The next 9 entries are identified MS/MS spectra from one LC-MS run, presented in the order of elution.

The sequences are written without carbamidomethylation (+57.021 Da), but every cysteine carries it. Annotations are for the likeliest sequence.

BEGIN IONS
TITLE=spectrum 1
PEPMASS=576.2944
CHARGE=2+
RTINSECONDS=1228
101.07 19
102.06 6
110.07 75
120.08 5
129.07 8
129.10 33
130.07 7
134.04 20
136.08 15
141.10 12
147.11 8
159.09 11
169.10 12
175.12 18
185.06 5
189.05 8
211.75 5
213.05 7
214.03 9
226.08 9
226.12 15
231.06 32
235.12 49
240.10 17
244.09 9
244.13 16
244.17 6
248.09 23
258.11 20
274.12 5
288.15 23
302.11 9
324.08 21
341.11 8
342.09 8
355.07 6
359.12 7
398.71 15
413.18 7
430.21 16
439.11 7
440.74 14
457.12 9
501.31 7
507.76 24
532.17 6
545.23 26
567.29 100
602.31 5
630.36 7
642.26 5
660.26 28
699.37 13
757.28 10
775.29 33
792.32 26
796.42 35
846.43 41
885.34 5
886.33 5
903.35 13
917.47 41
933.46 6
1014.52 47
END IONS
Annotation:
mz,ion
175.12,y1
501.31,y4
630.36,y5
846.43,y7
917.47,y8
1014.52,y9
507.76,y9++
235.12,b2
288.15,b3-H2O
567.29,precursor-H2O++
102.06,imm. E
110.07,imm. H
Best candidate: HPASEEVNLR
How sure: 99%
Further peaks fit a co-eluting peptide: KDWDDDQND, 2+, precursor 575.72. Ions: y1 134.04, b2 244.13, y2 248.09, b3 430.21, b4 545.23, b5 660.26, b6 775.29, b7 903.35

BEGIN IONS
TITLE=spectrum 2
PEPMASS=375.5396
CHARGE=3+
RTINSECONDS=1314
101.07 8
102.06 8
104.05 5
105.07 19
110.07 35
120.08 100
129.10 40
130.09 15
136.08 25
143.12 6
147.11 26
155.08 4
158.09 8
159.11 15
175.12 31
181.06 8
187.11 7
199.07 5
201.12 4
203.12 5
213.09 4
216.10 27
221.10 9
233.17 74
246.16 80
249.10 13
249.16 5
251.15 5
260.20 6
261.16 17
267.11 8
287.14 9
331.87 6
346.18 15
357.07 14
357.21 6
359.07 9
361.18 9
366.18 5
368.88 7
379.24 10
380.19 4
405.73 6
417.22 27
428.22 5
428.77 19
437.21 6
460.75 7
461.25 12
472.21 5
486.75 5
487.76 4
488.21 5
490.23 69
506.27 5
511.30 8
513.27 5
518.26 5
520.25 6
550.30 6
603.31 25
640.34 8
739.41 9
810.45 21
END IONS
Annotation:
mz,ion
147.11,y1
518.26,y5
428.22,y8++
506.27,y10++
357.21,b4
461.25,b9++
129.10,y1-H2O
130.09,y1-NH3
187.11,y2-NH3
143.12,a2
101.07,imm. Q
102.06,imm. E
110.07,imm. H
Best candidate: LGVSHLGEQGK
How sure: 90%

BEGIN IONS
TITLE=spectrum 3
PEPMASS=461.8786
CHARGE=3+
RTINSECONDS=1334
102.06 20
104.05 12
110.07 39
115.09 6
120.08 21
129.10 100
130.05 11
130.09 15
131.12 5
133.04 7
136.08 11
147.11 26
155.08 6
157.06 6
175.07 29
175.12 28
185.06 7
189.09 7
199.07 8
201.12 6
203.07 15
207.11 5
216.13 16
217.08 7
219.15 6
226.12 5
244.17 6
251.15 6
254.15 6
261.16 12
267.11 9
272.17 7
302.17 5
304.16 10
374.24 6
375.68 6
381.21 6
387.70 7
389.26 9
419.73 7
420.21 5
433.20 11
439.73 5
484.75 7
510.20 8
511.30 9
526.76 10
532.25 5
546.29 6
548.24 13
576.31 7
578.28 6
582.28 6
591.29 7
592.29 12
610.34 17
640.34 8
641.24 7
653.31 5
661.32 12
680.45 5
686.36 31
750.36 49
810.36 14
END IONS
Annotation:
mz,ion
175.12,y1
272.17,y2
653.31,y5
750.36,y6
375.68,y6++
439.73,y7++
526.76,y9++
591.29,y10++
203.07,b2
686.36,y6-CH4SO
582.28,y10-H2O++
185.06,b2-H2O
175.07,a2
102.06,imm. E
104.05,imm. M
120.08,imm. F
Best candidate: DSESSKPSFM[Oxidation]PR
How sure: 99%

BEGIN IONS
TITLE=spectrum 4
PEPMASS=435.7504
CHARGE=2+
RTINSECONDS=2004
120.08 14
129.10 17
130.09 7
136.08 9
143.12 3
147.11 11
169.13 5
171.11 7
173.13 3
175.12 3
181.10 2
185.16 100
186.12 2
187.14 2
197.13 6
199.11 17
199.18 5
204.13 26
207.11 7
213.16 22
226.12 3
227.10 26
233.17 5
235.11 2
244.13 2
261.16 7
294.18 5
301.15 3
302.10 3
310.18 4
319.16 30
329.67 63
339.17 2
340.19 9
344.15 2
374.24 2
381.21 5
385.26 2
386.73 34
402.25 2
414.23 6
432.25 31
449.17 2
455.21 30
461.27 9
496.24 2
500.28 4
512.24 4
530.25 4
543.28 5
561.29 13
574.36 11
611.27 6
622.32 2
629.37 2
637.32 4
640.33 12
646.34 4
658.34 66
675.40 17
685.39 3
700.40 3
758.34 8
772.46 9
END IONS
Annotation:
mz,ion
147.11,y1
561.29,y5
658.34,y6
329.67,y6++
213.16,b2
129.10,y1-H2O
130.09,y1-NH3
543.28,y5-H2O
640.33,y6-H2O
185.16,a2
512.24,internal PPSTE
Best candidate: VLPPSTEK
How sure: 85%
Further peaks fit a co-eluting peptide: VPTISINK, 2+, precursor 436.27. Ions: b2 197.13, y2 261.16, y3 374.24, y4 461.27, y5 574.36, y6 675.40, y7 772.46

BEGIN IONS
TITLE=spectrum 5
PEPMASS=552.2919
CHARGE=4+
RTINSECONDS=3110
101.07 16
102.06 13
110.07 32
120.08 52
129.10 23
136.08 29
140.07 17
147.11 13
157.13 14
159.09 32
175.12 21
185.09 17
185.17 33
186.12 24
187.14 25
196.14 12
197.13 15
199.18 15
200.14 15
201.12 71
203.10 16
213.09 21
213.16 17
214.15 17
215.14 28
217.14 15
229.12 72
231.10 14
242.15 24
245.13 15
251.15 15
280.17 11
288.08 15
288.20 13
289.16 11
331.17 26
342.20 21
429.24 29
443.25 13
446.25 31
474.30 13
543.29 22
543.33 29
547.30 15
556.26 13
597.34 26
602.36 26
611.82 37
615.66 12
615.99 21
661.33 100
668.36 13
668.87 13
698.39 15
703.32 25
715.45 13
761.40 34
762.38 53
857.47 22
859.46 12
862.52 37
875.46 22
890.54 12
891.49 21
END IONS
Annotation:
mz,ion
147.11,y1
547.30,y4
857.47,y8
429.24,y8++
543.29,y10++
611.82,y11++
668.36,y12++
761.40,y13++
231.10,b2
129.10,y1-H2O
859.46,y15-NH3++
213.09,b2-H2O
102.06,a1
203.10,a2
101.07,imm. Q
110.07,imm. H
159.09,imm. W
668.87,y12++ isotope
Best candidate: ETLQNVWIHLDGPGVM[Oxidation]RPK
How sure: 90%
Further peaks fit a co-eluting peptide: QIFIQSVIR, 2+, precursor 552.33. Ions: y1 175.12, b2 242.15, y2 288.20, y4 474.30, y5 602.36, y6 715.45, y7 862.52

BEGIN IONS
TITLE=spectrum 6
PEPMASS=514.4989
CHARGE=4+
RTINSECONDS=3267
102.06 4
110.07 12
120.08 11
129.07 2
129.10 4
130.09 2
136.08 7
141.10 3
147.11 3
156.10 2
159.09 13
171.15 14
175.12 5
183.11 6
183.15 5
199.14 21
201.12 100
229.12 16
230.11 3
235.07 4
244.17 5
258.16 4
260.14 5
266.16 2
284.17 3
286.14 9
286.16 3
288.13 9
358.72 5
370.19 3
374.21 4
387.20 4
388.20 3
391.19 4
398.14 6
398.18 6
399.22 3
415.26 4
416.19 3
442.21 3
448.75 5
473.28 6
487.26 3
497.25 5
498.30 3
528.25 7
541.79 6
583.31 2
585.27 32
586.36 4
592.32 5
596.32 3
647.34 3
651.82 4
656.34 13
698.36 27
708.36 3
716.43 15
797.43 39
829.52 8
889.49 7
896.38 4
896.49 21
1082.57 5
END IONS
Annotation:
mz,ion
147.11,y1
284.17,y2
498.30,y4
889.49,y7
651.82,y10++
708.36,y11++
235.07,b2
398.14,b3
129.10,y1-H2O
130.09,y1-NH3
266.16,y2-H2O
102.06,imm. E
110.07,imm. H
120.08,imm. F
136.08,imm. Y
Best candidate: M[Oxidation]SYLELM[Oxidation]EHPFFTLHK
How sure: 90%
Further peaks fit a co-eluting peptide: DLGATWVVLGHSER, 3+, precursor 513.94. Ions: y1 175.12, b2 229.12, b3 286.14, y3 391.19, y4 528.25, y5 585.27, y6 698.36, y7 797.43, y8 896.49, y9 1082.57

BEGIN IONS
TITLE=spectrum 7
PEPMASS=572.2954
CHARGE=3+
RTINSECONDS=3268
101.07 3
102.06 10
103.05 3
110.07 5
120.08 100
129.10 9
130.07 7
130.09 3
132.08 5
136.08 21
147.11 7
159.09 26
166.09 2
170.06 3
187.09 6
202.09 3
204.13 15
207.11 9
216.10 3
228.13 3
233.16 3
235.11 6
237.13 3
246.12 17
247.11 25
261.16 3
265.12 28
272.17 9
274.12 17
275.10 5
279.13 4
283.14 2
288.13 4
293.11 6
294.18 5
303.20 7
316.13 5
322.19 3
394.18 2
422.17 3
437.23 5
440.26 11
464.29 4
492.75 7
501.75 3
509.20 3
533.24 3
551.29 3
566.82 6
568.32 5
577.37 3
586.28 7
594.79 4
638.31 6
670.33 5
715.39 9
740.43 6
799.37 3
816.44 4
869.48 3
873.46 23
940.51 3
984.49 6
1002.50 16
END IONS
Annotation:
mz,ion
147.11,y1
294.18,y2
464.29,y4
577.37,y5
740.43,y6
869.48,y7
940.51,y8
533.24,b4
129.10,y1-H2O
130.09,y1-NH3
101.07,imm. Q
102.06,imm. E
120.08,imm. F
136.08,imm. Y
Best candidate: M[Oxidation]KQELEAEYLAVFK
How sure: 99%
Further peaks fit a co-eluting peptide: EYFSWEGTFQHVGK, 3+, precursor 572.27. Ions: y2 204.13, b2 293.11, y3 303.20, y4 440.26, y5 568.32, y6 715.39, y7 816.44, y8 873.46, y9 1002.50

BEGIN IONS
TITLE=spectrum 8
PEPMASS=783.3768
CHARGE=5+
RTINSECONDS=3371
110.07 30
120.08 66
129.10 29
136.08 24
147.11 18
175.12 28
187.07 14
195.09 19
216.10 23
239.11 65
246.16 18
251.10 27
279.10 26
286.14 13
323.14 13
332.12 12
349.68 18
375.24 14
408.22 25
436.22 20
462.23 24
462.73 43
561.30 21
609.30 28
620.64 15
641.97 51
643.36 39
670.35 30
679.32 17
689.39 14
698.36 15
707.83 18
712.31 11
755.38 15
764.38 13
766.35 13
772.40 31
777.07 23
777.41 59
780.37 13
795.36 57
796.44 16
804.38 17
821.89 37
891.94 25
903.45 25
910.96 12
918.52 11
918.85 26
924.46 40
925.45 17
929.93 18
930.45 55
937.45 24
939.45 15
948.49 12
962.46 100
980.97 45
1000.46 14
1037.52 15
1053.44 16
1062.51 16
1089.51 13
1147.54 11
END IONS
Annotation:
mz,ion
175.12,y1
375.24,y3
561.30,y5
698.36,y6
349.68,y6++
924.46,y8
462.73,y8++
962.46,y17++
641.97,y17+++
1062.51,y19++
239.11,b2
679.32,b13++
707.83,b14++
764.38,b15++
821.89,b16++
929.93,b18-H2O++
187.07,internal AD
286.14,internal PTS
110.07,imm. H
120.08,imm. F
136.08,imm. Y
Best candidate: THSDSKPYGPTSVGLDFSLPGM[Oxidation]EHVYGIPEHADSLR
How sure: 90%
Further peaks fit a co-eluting peptide: AFVHWYVGEGM[Oxidation]EEGEFSEAR, 3+, precursor 782.68. Ions: y2 246.16, y4 462.23, y5 609.30, y7 795.36, b6 804.38, b7 903.45, b9 1089.51

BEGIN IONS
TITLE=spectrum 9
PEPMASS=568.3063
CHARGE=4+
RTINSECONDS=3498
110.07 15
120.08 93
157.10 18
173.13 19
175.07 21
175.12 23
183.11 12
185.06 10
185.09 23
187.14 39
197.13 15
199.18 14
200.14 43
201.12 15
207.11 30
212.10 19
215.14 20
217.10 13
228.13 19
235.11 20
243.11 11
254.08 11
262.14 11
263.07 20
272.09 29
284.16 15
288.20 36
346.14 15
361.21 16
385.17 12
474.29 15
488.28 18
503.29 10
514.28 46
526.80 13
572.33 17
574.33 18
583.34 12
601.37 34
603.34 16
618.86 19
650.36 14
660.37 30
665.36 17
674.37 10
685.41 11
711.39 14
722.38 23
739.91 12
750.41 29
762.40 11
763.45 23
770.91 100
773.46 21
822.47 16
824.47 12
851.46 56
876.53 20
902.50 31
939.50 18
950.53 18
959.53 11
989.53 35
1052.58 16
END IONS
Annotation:
mz,ion
175.12,y1
572.33,y4
685.41,y5
822.47,y6
959.53,y7
665.36,y10++
722.38,y11++
770.91,y12++
514.28,y12+++
762.40,y12-NH3++
185.06,b2-H2O
272.09,b3-H2O
385.17,b4-H2O
175.07,a2
110.07,imm. H
120.08,imm. F
Best candidate: DSSLLTIPNIEQHHLHLFR
How sure: 90%
Further peaks fit a co-eluting peptide: SPVTFLSDLR, 2+, precursor 567.81. Ions: b2 185.09, b3 284.16, y2 288.20, y5 603.34, y6 750.41, y7 851.46, y8 950.53

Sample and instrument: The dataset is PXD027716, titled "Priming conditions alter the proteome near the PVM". The sample was prepared from Mus musculus. Sample details: strain: T. gondii ME49 expressing GFP and luciferase; material: bone marrow-derived dendritic cells; treatment: Toxoplasma gondii infection; time: 2 h post-infection. Digestion: trypsin. Instrument = Q Exactive HF; fragmentation = HCD.